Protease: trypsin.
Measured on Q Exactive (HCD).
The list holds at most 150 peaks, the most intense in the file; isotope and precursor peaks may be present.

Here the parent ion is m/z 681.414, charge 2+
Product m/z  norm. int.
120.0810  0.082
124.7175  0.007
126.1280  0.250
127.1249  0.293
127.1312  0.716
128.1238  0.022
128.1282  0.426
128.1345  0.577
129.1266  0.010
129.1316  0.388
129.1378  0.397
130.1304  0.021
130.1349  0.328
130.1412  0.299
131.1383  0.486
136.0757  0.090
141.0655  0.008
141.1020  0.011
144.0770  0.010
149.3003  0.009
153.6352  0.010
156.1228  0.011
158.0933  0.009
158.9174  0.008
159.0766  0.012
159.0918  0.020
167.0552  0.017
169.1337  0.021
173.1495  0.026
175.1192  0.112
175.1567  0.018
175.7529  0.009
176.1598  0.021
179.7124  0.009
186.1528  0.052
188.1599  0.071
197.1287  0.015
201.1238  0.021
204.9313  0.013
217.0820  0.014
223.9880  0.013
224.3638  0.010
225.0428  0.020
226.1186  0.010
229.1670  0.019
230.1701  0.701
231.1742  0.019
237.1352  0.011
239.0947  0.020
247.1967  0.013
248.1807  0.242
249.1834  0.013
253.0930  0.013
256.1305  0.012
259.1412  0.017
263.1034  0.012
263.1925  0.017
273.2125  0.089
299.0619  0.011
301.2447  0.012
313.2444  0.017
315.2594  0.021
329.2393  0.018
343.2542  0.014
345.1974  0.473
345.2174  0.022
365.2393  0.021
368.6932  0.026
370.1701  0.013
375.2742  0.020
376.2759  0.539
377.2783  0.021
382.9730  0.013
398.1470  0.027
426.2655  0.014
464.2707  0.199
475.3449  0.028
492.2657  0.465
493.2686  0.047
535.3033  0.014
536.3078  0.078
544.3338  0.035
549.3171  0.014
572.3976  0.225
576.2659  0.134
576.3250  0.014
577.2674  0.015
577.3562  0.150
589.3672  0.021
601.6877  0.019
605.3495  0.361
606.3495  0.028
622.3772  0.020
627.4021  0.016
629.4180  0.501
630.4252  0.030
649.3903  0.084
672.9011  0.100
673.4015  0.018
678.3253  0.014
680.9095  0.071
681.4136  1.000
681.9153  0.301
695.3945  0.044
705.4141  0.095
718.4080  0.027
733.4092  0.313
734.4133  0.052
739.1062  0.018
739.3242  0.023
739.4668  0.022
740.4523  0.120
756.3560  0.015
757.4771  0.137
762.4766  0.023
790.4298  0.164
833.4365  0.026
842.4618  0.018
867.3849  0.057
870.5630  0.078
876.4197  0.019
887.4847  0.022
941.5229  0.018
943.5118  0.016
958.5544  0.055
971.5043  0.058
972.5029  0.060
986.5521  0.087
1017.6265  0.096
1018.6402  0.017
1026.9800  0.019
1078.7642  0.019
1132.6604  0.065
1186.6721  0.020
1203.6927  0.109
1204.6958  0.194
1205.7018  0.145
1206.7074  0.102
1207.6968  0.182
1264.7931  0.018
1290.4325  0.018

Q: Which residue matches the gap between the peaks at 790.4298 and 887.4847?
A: The gap comes to 97.0549. The residue that fits is proline (P), residue mass 97.0528.

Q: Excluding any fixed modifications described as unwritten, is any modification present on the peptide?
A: Yes, this peptide has a TMT 6/10/11-plex tag on the N-terminus and a TMT 6/10/11-plex tag on K8.

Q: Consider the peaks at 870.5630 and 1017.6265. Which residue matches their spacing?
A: Observed difference: 147.0635. Matching residue: phenylalanine (F). Residue mass: 147.0684.

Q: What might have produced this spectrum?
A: (tmt)-DFLQGPVK(tmt), firm

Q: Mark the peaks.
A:
120.08	imm(F)
126.13	reporter
127.12	reporter
127.13	reporter
128.12	reporter
128.13	reporter
128.13	reporter
129.13	reporter
129.13	reporter
129.14	reporter
130.13	reporter
130.13	reporter
130.14	reporter
131.14	reporter
169.13	int. PV-28
197.13	int. PV
230.17	whole tag
231.17	whole tag 13C
345.20	b1
376.28	y1
377.28	y1 13C
464.27	a2
475.34	y2
492.27	b2
493.27	b2 13C
572.40	y3
577.36	a3
605.35	b3
606.35	b3 13C
629.42	y4
630.43	y4 13C
672.90	p-17^2
673.40	p-17^2 13C
681.41	p^2
681.92	p^2 13C
705.41	a4
733.41	b4
734.41	b4 13C
740.45	y5-17
757.48	y5
790.43	b5
870.56	y6
887.48	b6
958.55	a7
986.55	b7
1017.63	y7

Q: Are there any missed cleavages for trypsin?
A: There are none.

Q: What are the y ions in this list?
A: y1, y2, y3, y4, y5, y6 and y7.